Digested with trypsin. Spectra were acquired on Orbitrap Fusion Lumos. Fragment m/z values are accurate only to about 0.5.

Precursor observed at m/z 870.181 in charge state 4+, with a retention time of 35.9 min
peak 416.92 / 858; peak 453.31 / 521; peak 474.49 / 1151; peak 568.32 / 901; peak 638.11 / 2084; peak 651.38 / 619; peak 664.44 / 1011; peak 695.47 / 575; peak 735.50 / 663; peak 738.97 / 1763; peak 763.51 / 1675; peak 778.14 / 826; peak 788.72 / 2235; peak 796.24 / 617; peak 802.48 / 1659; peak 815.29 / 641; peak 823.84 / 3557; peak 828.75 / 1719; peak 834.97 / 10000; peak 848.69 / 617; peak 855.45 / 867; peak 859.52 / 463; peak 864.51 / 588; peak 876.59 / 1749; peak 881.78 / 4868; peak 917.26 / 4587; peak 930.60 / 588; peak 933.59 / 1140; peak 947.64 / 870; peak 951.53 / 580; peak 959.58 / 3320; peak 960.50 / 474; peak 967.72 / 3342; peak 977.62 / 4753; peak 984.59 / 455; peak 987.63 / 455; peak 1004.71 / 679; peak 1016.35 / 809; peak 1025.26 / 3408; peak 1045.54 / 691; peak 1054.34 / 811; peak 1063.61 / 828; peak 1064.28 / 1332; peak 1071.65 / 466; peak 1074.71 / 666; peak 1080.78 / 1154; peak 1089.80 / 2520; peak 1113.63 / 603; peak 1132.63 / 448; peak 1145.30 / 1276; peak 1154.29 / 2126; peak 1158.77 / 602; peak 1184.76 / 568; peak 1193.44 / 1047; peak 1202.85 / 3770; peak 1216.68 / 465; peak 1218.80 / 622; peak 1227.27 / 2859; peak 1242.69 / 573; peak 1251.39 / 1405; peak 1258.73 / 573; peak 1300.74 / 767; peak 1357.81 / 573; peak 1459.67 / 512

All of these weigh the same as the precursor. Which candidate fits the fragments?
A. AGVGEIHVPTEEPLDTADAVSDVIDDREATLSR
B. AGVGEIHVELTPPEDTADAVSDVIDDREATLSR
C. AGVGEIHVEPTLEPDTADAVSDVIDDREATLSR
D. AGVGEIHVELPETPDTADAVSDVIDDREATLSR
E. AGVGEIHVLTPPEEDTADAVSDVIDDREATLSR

Option E: AGVGEIHVLTPPEEDTADAVSDVIDDREATLSR. Matched b and y fragment ions: 20 for A, 20 for B, 19 for C, 18 for D and 26 for E.

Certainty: 0.99
Assignments: y7^2+ = 416.92, y8 = 947.64, y8^2+ = 474.49, y11^2+ = 638.11, y12^2+ = 695.47, y13^2+ = 738.97, y14^2+ = 788.72, y16^2+ = 881.78, y17^2+ = 917.26, y18^2+ = 967.72, y19^2+ = 1025.26, y20^2+ = 1089.80, y21^2+ = 1154.29, y22^2+ = 1202.85, y22^3+ = 802.48, y23^2+ = 1251.39, b7 = 664.44, b8 = 763.51, b9 = 876.59, b10 = 977.62, b11 = 1074.71, b13 = 1300.74, b16^2+ = 823.84, y8-17 = 930.60, y20-18^2+ = 1080.78, y21-18^2+ = 1145.30, b10-18 = 959.58, a8 = 735.50, b10-18 isotope = 960.50